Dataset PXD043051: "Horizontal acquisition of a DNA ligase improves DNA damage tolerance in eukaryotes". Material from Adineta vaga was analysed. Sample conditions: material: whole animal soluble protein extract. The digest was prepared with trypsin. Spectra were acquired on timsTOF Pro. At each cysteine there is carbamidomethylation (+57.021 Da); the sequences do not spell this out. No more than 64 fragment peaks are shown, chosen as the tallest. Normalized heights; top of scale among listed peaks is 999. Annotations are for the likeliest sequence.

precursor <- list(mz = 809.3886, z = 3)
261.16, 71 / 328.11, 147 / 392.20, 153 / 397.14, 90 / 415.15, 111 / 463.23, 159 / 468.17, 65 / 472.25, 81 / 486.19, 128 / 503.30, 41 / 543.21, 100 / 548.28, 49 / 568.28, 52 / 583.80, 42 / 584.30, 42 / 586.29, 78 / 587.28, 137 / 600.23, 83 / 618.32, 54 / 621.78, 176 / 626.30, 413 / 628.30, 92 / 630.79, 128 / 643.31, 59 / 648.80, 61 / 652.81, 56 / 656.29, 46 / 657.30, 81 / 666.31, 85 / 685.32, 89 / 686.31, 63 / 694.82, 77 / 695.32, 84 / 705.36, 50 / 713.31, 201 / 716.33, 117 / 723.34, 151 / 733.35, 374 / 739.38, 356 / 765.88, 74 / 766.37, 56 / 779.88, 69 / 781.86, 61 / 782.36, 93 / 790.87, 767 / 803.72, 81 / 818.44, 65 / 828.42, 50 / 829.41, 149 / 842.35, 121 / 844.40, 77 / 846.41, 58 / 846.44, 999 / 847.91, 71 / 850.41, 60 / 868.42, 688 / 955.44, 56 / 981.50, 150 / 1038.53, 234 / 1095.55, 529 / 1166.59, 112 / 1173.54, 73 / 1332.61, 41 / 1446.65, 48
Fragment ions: 261.16 y3, 392.20 y4, 463.23 y5, 626.30 y6, 739.38 y7, 868.42 y8, 981.50 y9, 1038.53 y10, 1095.55 y11, 548.28 y11++, 1166.59 y12, 583.80 y12++, 790.87 y16++, 472.25 b4, 586.29 b5, 733.35 b6, 846.44 b7, 1173.54 b10, 587.28 b10++, 630.79 b11++, 666.31 b12++, 694.82 b13++, 723.34 b14++, 779.88 b15++, 844.40 b16++, 850.41 y8-H2O, 781.86 y16-H2O++, 782.36 y16-NH3++, 568.28 b5-H2O, 716.33 b6-NH3, 828.42 b7-H2O, 829.41 b7-NH3, 621.78 b11-H2O++, 657.30 b12-H2O++, 686.31 b13-NH3++, 705.36 a6, 818.44 a7, 803.72 prec-NH3+++, 328.11 int PDD, 415.15 int PDDS, 486.19 int PDDSA, 503.30 int KNFL, 543.21 int PDDSAG, 584.30 y12++ iso1, 695.32 b13++ iso1
Sequence: IDDKNFLPDDSAGGIELYAMGGK
Certainty: very high, 99%
Monoisotopic mass: 2425.1471 Da
Bond coverage: 15 of 22
Protein: V-type proton ATPase subunit E (XAT740_LOCUS41783, A0A815VHY7)
Observed mass: 2425.144 Da
Peptide ends: one end was not made by the enzyme
Order not fixed by the main ion series: I1-K4, P8-D10, G21-K23